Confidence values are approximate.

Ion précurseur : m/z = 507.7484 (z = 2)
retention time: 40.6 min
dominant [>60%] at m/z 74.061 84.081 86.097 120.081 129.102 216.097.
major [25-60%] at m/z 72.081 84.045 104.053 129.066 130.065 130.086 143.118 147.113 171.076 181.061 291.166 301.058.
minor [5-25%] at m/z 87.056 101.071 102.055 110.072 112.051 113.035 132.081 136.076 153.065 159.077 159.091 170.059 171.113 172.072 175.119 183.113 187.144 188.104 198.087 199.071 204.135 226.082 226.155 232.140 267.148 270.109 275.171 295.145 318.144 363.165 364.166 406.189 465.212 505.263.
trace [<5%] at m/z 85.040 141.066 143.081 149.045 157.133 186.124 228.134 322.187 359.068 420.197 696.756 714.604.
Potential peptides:
  TNFFVDSGK [99%]
Modified residues: none | Theoretical neutral mass: 1013.4818 Da | Backbone bonds with an ion: 7 of 8 | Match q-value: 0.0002 | Taxon: Priestia megaterium | Residues whose order the peaks leave open: T1-N2
Annotated peaks: {"72.081": "immonium V", "74.061": "a1", "84.081": "immonium K-NH3", "87.056": "immonium N", "120.081": "immonium F", "129.102": "y1-H2O", "130.086": "y1-NH3", "147.113": "y1", "186.124": "y2-H2O", "188.104": "a2", "198.087": "b2-H2O", "199.071": "b2-NH3", "204.135": "y2", "216.097": "b2", "291.166": "y3", "363.165": "b3", "406.189": "y4", "505.263": "y5"}

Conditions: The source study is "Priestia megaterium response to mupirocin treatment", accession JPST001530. Sampled organism(s): Priestia megaterium NBRC 15308 = ATCC 14581. Sample conditions: strain: NBRC 15308 (ATCC 14581). Proteins were digested with trypsin. The experiment used Q Exactive as its mass spectrometer.